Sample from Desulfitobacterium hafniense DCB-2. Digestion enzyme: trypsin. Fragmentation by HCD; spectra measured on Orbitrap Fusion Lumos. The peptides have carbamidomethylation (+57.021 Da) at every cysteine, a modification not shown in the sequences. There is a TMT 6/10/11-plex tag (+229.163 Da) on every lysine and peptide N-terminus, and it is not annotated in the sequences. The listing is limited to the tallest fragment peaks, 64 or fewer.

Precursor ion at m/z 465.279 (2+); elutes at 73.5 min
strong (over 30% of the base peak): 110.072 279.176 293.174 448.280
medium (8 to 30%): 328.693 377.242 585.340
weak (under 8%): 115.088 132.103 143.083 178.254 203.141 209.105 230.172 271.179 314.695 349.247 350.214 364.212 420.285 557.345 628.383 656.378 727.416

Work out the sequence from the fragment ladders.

The precursor at m/z 465.279 with charge 2+ has a neutral mass of 928.543 Da.

Starting from a proton (1.007), the b series reads from the N-terminus:
b1 377.242: +376.235 = F with the terminal +229.16
b2 448.280: +71.038 = A
b3 585.340: +137.060 = H
b4 656.378: +71.038 = A
b5 727.416: +71.038 = A
Subtracting water and the last b ion from MH+: 184.12 = a gap that fits A + L/I (order open)

Putting the steps together: FAHAA{184.12}. This is not a full sequence.

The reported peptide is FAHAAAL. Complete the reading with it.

184.12 Da is AL, whose residues add up to 184.121.
Calculated mass 928.533 Da; observed 928.543 Da.

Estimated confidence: 99%
Peak labels: 110.072 immonium H | 115.088 internal AA-CO | 132.103 y1 | 143.083 internal AA | 203.141 y2 | 209.105 internal AH | 230.172 whole tag | 328.693 b4(2+) | 349.247 a1 | 364.212 b5(2+) | 377.242 b1 | 420.285 a2 | 448.280 b2 | 557.345 a3 | 585.340 b3 | 628.383 a4 | 656.378 b4 | 727.416 b5